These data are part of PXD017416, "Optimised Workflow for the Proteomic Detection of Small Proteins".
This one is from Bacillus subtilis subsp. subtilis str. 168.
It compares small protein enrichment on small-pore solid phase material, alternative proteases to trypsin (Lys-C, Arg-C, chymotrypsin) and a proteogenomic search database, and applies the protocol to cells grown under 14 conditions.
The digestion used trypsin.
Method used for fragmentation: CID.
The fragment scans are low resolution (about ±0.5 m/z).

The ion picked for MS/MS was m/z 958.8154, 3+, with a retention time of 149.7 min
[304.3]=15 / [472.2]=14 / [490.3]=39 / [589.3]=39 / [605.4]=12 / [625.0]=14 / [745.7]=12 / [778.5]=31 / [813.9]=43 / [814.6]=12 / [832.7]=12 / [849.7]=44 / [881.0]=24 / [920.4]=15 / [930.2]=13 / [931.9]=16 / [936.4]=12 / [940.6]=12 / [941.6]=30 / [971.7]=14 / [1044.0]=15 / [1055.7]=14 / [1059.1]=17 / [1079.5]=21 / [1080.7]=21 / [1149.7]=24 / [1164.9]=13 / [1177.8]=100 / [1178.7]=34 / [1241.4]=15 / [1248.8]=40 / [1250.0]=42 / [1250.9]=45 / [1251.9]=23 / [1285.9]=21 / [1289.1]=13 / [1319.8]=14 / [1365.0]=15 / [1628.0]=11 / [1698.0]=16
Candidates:
* (+57.02)-LLEPTFGGVNLEDIAAPNC(+57.02)FIIEER - doubtful, 25%
Neutral mass: 2873.424 Da
Peak annotations: 304.3: y2, 589.3: y9++, 625.0: y10++, 778.5: b14++, 813.9: b15++, 849.7: b16++, 971.7: b9, 1059.1: y19++, 1080.7: y8, 1177.8: y9, 1178.7: y9 M+1, 1248.8: y10, 1319.8: y11, 1698.0: b16